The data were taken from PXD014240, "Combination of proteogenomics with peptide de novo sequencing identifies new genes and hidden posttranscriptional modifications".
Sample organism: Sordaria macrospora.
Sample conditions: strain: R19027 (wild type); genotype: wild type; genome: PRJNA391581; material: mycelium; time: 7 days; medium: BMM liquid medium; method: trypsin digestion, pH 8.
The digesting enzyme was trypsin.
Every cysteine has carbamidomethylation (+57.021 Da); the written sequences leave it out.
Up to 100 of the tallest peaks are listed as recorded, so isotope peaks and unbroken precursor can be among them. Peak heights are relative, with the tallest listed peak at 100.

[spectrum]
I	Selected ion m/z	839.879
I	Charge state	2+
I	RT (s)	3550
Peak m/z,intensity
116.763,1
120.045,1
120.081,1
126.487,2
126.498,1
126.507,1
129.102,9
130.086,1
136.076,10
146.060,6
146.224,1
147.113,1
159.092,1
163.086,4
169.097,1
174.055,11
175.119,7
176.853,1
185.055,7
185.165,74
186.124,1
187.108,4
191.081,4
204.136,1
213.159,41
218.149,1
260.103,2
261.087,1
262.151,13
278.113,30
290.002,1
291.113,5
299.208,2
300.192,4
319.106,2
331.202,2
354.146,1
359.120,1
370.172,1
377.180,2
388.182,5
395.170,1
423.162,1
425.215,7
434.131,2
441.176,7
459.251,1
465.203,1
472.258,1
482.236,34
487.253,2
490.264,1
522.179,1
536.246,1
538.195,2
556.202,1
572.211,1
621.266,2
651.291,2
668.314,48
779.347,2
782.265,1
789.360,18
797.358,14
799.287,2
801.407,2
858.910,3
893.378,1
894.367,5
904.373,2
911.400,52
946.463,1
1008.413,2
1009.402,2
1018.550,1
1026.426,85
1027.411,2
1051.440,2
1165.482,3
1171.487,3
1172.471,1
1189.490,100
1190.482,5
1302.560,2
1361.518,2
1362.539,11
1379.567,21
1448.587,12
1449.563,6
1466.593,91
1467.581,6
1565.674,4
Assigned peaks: 175.12 y1 +R, 262.15 y2 +S, 425.22 y3 +Y, 482.24 y4 +G, 668.31 y5 +W, 797.36 y6 +E, 911.40 y7 +N, 1026.43 y8 +D, 1189.49 y9 +Y, 1379.57 y10 +W(kyn), 1466.59 y11 +S, 1565.67 y12 +V, 213.16 b2 +LV, 300.19 b3 +S, 490.26 b4 +W(kyn), 651.29 y5-NH3, 779.35 y6-H2O, 894.37 y7-NH3, 1008.41 y8-H2O, 1009.40 y8-NH3, 1171.49 y9-H2O, 1172.47 y9-NH3, 1362.54 y10-NH3, 1448.59 y11-H2O, 1449.56 y11-NH3, 472.26 b4-H2O, 185.17 a2, 169.10 internal VS-H2O, 187.11 internal VS, 260.10 internal SW(kyn)-H2O, 278.11 internal SW(kyn), 354.15 internal W(kyn)Y, 359.12 internal DNE, 377.18 internal VSW(kyn), 441.18 internal SW(kyn)Y, 522.18 internal YDNE, 556.20 internal SW(kyn)YD, 136.08 imm(Y), 159.09 imm(W)
Best match: LVSW(kyn)YDNEWGYSR (90%)
Molecular formula: C77H103N19O24
Cleavages seen: 12 of 12
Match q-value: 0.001
Species: Sordaria macrospora
Order taken from the database: none